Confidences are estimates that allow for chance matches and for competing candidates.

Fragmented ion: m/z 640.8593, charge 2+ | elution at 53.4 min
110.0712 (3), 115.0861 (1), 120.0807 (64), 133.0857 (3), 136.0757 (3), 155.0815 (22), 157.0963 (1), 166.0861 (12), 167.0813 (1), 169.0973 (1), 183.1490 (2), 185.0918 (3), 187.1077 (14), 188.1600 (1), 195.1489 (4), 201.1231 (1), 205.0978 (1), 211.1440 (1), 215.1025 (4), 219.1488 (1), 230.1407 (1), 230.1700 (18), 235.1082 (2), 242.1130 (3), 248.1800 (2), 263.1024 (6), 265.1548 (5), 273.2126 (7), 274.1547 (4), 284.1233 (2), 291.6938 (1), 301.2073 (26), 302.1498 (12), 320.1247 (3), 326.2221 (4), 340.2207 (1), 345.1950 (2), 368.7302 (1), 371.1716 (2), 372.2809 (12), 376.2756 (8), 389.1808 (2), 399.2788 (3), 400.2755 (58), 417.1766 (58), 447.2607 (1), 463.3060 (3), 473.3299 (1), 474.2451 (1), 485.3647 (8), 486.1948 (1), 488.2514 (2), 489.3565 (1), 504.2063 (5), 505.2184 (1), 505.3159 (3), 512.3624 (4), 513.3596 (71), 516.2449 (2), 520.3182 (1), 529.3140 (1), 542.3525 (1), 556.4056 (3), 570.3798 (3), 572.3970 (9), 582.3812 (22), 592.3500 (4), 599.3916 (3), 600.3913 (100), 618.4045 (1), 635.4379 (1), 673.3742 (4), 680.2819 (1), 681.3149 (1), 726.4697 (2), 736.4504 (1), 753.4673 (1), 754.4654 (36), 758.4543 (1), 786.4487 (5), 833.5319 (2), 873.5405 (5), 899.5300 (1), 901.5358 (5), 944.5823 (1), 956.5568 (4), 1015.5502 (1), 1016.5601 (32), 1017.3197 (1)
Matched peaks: {"600.3913": "b_4", "513.3596": "b_3", "120.0807": "imm. F", "400.2755": "b_2", "417.1766": "PGFD internal", "754.4654": "b_6", "1016.5601": "b_8", "301.2073": "b_1", "582.3812": "b_4-18", "155.0815": "PG internal", "230.1700": "cleaved tag", "187.1077": "DV-28 internal", "302.1498": "PGF internal", "166.0861": "y_1", "372.2809": "a_2", "572.3970": "a_4", "485.3647": "a_3", "273.2126": "a_1", "263.1024": "FD internal", "901.5358": "b_7", "265.1548": "y_2", "873.5405": "a_7", "215.1025": "DV internal", "242.1130": "SPG internal", "320.1247": "GFD internal", "185.0918": "SP internal", "389.1808": "SPGF internal", "726.4697": "a_6", "235.1082": "FD-28 internal", "516.2449": "PGFDV internal", "736.4504": "b_6-18", "157.0963": "SP-28 internal", "201.1231": "IS internal", "167.0813": "SP-18 internal", "205.0978": "GF internal"}
ID: [TMT6plex]-AVISPGFDVF
Confidence: 99%
Modifications: a TMT 6/10/11-plex tag on the N-terminus; Elemental formula: C59[13C]4H94N11[15N]O16; Precursor mass error: +2.0 ppm; Share of listed intensity explained: 84%; Bonds covered: 8 of 9; Source protein: Complement C2 (C2, P06681); Protein positions: 538-547; Taxon: Homo sapiens; Precursor neutral mass: 1279.704 Da

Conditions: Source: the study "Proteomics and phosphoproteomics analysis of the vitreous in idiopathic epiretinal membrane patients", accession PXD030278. Sample species: Homo sapiens. The protease here was trypsin. These are HCD spectra acquired on Orbitrap Exploris 480.